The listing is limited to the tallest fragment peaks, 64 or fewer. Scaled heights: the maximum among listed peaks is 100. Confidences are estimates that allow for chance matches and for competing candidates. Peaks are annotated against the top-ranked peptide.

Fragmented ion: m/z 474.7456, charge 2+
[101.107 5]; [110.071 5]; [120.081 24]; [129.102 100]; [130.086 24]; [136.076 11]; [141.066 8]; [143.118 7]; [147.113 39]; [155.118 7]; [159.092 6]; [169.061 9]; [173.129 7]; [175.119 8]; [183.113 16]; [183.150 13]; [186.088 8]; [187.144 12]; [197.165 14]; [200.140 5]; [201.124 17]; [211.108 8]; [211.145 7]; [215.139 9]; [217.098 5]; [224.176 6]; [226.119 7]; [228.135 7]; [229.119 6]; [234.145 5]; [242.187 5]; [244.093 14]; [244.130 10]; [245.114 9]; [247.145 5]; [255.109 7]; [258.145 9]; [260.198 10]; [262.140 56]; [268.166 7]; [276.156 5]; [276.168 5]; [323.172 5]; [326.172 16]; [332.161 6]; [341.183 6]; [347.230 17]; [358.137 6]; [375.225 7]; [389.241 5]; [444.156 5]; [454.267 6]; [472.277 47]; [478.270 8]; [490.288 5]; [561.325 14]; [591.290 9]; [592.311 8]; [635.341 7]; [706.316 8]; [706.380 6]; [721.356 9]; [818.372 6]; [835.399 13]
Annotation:
y1 +K 147.113
y2 +L 260.198
y3 +S 347.230
y4 +M 478.270
y5 +N 592.311
y6 +E 721.356
y7 +N 835.399
b2 +LN 228.135
y1-H2O 129.102
y1-NH3 130.086
y2-H2O 242.187
y7-NH3 818.372
b2-NH3 211.108
a2 200.140
internal-NEN 358.137
imm K 101.107
Suggested sequence: LNENMSLK
Match probability: 0.99
Modifications: none; Calculated monoisotopic mass: 947.4746 Da; Error: +2.1 ppm; Share of listed intensity explained: 35%; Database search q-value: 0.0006; Species: Fusobacterium nucleatum; Observed mass: 947.477 Da; Order not fixed by the main ion series: none

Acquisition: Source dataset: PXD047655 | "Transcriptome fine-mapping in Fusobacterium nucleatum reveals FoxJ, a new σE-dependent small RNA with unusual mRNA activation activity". The sample originates from Fusobacterium nucleatum subsp. nucleatum ATCC 23726. Sample conditions: strain: ATCC 23726; material: cells; genome: NZ_CP028109.1. The protein sample was treated with trypsin for digestion. Precursors were fragmented using HCD; instrument: Orbitrap Fusion.